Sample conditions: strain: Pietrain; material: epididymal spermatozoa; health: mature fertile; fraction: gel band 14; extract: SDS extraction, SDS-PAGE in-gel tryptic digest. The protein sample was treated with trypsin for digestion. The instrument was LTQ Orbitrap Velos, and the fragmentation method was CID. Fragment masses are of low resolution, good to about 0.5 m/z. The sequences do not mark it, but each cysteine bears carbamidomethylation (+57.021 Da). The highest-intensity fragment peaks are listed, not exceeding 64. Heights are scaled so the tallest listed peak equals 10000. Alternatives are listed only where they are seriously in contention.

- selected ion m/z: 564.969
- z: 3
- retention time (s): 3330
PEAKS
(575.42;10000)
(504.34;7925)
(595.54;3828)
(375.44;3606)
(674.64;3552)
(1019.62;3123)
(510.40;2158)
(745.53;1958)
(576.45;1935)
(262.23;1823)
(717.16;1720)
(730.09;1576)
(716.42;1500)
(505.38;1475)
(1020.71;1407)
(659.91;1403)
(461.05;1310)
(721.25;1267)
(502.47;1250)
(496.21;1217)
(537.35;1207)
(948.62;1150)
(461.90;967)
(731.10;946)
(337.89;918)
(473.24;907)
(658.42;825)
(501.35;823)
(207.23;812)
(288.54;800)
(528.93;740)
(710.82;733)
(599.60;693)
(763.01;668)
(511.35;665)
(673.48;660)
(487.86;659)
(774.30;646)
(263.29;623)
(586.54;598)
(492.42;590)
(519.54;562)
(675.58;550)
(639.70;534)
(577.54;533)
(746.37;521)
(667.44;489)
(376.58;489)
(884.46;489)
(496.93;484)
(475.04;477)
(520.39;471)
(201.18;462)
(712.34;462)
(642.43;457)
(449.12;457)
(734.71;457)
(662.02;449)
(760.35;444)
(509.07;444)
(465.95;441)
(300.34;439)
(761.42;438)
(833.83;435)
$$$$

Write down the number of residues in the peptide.
It has 16 residues.

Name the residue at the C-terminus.
Arginine [R].

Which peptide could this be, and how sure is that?
1) SFNGSLKDVAVAELSR (secure)

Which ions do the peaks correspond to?
207.23 a2; 262.23 y2; 337.89 y6++; 375.44 y3; 376.58 y3 isotope; 475.04 b9++; 501.35 b10-H2O++; 504.34 y4; 505.38 y4 isotope; 510.40 b10++; 575.42 y5; 576.45 y5 isotope; 595.54 b12++; 659.91 b13++; 674.64 y6; 675.58 y6 isotope; 716.42 b7-H2O or b14++; 730.09 y14++; 745.53 y7; 746.37 y7 isotope; 948.62 b9; 1019.62 b10; 1020.71 b10 isotope

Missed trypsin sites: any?
Missed cleavage count: 1; located after K7.

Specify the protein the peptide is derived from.
Flavodoxin-like fold domain-containing protein (A0A8D0TTN3), residues 17 to 32 (shared; other genes: 13).

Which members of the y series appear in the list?
y2, y3, y4, y5, y6, y7 and y14.

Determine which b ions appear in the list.
b9, b10, b12 and b13.